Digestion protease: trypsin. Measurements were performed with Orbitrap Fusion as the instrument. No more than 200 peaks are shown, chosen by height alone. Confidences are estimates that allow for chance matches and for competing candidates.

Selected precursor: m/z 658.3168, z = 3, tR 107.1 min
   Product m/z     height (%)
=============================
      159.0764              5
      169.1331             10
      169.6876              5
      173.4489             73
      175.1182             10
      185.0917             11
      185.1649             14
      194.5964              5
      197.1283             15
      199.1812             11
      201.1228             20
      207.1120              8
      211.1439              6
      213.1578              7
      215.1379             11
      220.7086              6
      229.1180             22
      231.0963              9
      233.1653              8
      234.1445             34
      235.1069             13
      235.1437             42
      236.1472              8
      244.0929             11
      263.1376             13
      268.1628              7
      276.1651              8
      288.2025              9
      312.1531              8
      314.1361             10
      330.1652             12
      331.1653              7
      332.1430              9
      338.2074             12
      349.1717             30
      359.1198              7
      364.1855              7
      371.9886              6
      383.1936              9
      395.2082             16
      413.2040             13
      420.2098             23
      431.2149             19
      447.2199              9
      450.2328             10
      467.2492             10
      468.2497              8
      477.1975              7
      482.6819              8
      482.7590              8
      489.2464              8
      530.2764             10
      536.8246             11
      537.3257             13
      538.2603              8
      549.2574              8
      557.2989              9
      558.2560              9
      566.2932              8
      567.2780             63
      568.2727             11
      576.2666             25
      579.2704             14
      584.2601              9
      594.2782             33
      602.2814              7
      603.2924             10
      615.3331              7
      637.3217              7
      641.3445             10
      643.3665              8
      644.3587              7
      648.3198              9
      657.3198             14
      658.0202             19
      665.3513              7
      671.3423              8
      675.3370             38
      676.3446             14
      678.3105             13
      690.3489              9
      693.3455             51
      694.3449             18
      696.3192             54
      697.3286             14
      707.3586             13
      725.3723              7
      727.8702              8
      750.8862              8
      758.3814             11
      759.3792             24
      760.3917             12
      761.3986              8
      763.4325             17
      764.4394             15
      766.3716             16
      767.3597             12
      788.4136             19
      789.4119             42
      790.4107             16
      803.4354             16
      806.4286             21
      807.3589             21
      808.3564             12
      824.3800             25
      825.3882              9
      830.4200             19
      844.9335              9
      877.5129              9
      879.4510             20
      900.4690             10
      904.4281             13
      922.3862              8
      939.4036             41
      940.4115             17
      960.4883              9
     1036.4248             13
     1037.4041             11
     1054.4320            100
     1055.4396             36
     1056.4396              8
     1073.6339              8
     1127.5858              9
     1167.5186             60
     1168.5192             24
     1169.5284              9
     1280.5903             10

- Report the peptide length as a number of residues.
  Residues: 17.

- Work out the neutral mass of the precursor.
  The expression (m/z − 1.00728) × 3 evaluates to 1971.929 Da.

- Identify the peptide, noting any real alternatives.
  VYTTEVILDDQEFADSK
Match probability: 0.99

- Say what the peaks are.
  185.1649 is internal VI-CO | 201.1228 is internal EV-CO | 213.1578 is internal VI | 229.1180 is internal EV | 231.0963 is internal TE | 234.1445 is y2 | 235.1437 is a2 | 236.1472 is a2 isotope | 244.0929 is internal DQ | 263.1376 is b2 | 312.1531 is internal TEV-H2O | 330.1652 is internal TEV | 332.1430 is y3-NH3 | 349.1717 is y3 | 359.1198 is internal DDQ | 364.1855 is b3 | 420.2098 is y4 | 431.2149 is internal TTEV | 447.2199 is b4-H2O | 567.2780 is y5 | 576.2666 is b5-H2O | 584.2601 is y10++ | 594.2782 is b5 | 665.3513 is a6 | 675.3370 is b6-H2O | 676.3446 is b6-H2O isotope | 678.3105 is y6-H2O | 693.3455 is b6 | 694.3449 is b6 isotope | 696.3192 is y6 | 697.3286 is y6 isotope | 788.4136 is b7-H2O | 806.4286 is b7 | 807.3589 is y7-NH3 | 808.3564 is y7-NH3 isotope | 824.3800 is y7 | 825.3882 is y7 isotope | 922.3862 is y8-NH3 | 939.4036 is y8 | 940.4115 is y8 isotope | 1036.4248 is y9-H2O | 1037.4041 is y9-NH3 | 1054.4320 is y9 | 1055.4396 is y9 isotope | 1056.4396 is y9 2nd isotope | 1167.5186 is y10 | 1168.5192 is y10 isotope | 1169.5284 is y10 2nd isotope | 1280.5903 is y11

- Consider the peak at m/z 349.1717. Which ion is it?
  The signal at m/z 349.1717 corresponds to y3, namely the last 3 residues (DSK), charge 1+.

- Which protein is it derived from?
  Single-stranded DNA-binding protein (ssb, A0AA41K741, Enterocloster citroniae), residues 93 to 109 (other genes whose proteins hold it: 3).